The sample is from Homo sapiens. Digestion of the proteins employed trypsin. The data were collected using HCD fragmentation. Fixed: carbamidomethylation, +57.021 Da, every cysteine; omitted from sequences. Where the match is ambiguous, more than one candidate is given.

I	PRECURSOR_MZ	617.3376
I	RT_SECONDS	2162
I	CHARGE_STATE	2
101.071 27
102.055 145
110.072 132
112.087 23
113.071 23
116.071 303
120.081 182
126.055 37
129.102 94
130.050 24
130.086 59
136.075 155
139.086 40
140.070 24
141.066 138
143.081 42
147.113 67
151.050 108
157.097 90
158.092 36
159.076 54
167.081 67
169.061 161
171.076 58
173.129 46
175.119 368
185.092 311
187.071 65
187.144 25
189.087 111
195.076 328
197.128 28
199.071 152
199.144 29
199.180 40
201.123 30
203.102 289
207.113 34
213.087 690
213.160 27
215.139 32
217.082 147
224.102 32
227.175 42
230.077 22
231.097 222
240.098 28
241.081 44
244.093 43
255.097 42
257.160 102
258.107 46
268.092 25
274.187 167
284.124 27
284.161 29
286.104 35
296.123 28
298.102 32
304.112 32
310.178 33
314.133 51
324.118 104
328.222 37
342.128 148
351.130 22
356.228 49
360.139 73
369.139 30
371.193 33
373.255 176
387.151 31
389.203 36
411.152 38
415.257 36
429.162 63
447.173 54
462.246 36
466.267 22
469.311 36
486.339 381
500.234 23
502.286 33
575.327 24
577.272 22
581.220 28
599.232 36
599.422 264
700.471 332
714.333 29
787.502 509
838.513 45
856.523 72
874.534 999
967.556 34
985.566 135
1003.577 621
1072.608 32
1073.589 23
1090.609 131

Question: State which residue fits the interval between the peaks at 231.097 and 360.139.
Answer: A residue mass of 129.043, that of glutamate (E), matches the observed gap of 129.042.

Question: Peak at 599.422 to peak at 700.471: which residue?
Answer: The separation is 101.049, consistent with threonine (T) at residue mass 101.048.

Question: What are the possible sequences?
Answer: [Acetyl]-TSESSTILVVR, 0.99

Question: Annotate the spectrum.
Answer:
175.119 y1
274.187 y2
373.255 y3
486.339 y4
599.422 y5
700.471 y6
787.502 y7
874.534 y8
1003.577 y9
1090.609 y10
231.097 b2
360.139 b3
447.173 b4
158.092 y1-NH3
257.160 y2-NH3
356.228 y3-NH3
469.311 y4-NH3
856.523 y8-H2O
985.566 y9-H2O
1072.608 y10-H2O
1073.589 y10-NH3
213.087 b2-H2O
342.128 b3-H2O
429.162 b4-H2O
116.071 a1
203.102 a2
171.076 int(ST-H2O)
187.144 int(TI-CO)
189.087 int(ST)
197.128 int(TI-H2O)
199.071 int(SE-H2O)
199.144 int(VV)
199.180 int(IL-CO)
213.160 int(LV)
215.139 int(TI)
217.082 int(SE)
227.175 int(IL)
286.104 int(SES-H2O)
304.112 int(SES)
328.222 int(TIL)
389.203 int(SSTI)
415.257 int(STIL)
102.055 immonium E
112.087 immonium R-NH3

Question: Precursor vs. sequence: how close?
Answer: m/z (calc) = 617.3379; error = -0.5 ppm.

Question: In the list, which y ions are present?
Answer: y1, y2, y3, y4, y5, y6, y7, y8, y9 and y10.